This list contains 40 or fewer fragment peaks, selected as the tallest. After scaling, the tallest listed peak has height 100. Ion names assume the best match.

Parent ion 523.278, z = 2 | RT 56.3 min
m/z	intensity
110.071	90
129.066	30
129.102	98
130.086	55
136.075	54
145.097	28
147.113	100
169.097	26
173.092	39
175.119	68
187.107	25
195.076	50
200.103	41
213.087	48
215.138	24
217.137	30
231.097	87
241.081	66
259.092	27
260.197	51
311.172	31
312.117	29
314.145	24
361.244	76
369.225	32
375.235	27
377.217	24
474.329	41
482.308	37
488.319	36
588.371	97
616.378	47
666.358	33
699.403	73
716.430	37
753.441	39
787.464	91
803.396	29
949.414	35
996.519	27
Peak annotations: 147.113: y1; 260.197: y2; 361.244: y3; 474.329: y4; 588.371: y5; 716.430: y6; 787.464: y7; 259.092: b2; 129.102: y1-H2O; 130.086: y1-NH3; 699.403: y6-NH3; 241.081: b2-H2O; 312.117: b3-H2O; 231.097: a2; 200.103: AQ internal; 215.138: LT internal; 314.145: AQN internal
Ranked matches:
- EEAQNLTLK (prob. 99%)
PTMs: none
Calculated monoisotopic mass: 1044.5451 Da
Bond coverage: 7 of 8
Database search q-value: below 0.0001
Precursor neutral mass: 1044.541 Da
Another precursor seems to contribute: VDNDENEHQLSLR/3 at m/z 523.58, with 175.119: y1; 375.235: y3; 488.319: y4; 616.378: y5; 753.441: y6; 996.519: y8

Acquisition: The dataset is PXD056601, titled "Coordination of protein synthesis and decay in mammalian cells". Sampled organism(s): Mus musculus. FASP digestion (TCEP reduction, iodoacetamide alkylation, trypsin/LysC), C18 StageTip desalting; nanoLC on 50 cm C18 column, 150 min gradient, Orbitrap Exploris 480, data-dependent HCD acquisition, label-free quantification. Proteolysis was carried out with trypsin. MS instrument: Orbitrap Exploris 480 | fragmentation: HCD.